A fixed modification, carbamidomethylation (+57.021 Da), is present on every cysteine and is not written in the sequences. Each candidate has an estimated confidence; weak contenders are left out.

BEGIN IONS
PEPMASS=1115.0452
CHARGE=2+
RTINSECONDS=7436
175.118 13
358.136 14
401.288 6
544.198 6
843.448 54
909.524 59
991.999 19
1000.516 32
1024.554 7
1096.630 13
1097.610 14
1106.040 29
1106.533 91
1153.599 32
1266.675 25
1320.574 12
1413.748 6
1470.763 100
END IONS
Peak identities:
- 175.118: y(1)
- 358.136: b(3)
- 401.288: y(3)
- 544.198: b(5)
- 843.448: y(15)^2
- 909.524: y(8)
- 991.999: y(18)-17^2
- 1000.516: y(18)^2
- 1024.554: y(9)
- 1106.040: p-18^2
- 1106.533: p-17^2
- 1153.599: y(10)
- 1266.675: y(11)
- 1320.574: b(12)
- 1413.748: y(12)
- 1470.763: y(13)
Peptide call: NDQADSKGFIEDSHANVLLR
Confidence: very likely
Also possible: NDQADSKGFLEDSHANVLLR (long shot)
Modified residues: none | Chemical formula: C94H149N29O34 | Calculated mass: 2228.0822 Da | Mass error: -2.8 ppm | Intensity explained: 95% | Bond coverage: 11 of 19 | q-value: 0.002 | Precursor neutral mass: 2228.076 Da | Cleavage: one end was not made by the enzyme

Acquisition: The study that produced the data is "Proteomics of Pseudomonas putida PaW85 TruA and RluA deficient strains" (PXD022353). organism=Pseudomonas putida KT2440. Conditions of this sample: strain: PaW85 (KT2440 isogenic); material: whole cells; genotype: rluA deletion; medium: M9 glucose + casamino acids; time: mid-log phase. Proteins were proteolysed with trypsin. Source instrument: LTQ Orbitrap XL.